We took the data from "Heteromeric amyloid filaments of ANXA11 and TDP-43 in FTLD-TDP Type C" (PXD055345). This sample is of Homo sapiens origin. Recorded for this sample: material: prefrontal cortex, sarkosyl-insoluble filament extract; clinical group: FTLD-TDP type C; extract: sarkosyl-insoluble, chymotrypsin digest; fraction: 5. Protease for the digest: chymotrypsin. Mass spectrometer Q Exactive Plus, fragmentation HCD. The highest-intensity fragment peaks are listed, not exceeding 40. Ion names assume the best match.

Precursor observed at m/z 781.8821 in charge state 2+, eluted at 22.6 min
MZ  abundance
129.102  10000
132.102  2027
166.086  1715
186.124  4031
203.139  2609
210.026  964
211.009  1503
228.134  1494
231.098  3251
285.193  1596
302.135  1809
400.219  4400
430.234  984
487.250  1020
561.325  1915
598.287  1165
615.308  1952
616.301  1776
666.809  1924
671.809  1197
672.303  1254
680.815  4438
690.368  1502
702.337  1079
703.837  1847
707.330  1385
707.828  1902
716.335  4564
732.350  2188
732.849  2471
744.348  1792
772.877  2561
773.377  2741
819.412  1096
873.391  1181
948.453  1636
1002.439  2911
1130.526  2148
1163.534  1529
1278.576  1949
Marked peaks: 129.102 = a(2) | 132.102 = y(1) | 186.124 = int. GK | 203.139 = y(2) | 231.098 = int. TE | 285.193 = b(3) | 302.135 = int. TEA | 400.219 = b(4) | 487.250 = b(5) | 561.325 = y(5) | 598.287 = b(6)-NH3 | 615.308 = b(6) | 671.809 = b(12)-H2O^2+ | 672.303 = b(12)-NH3^2+ | 680.815 = b(12)^2+ | 690.368 = y(6) | 703.837 = y(12)^2+ | 707.330 = b(13)-H2O^2+ | 707.828 = b(13)-H2O^2+ 13C | 716.335 = b(13)^2+ | 732.350 = y(13)^2+ | 732.849 = y(13)^2+ 13C | 744.348 = b(7) | 772.877 = prec-H2O^2+ | 773.377 = prec-H2O^2+ 13C | 819.412 = y(7) | 873.391 = b(8) | 948.453 = y(8) | 1002.439 = b(9) | 1130.526 = b(10) | 1163.534 = y(10) | 1278.576 = y(11)
Likeliest peptide: VGKDSQEEEKTEAL
ID confidence: confident, 99%
Mods: none; Chemical formula: C64H107N17O28; Calculated monoisotopic mass: 1561.7471 Da; Neutral mass: 1561.750 Da; Stretches of unproven order: T11-E12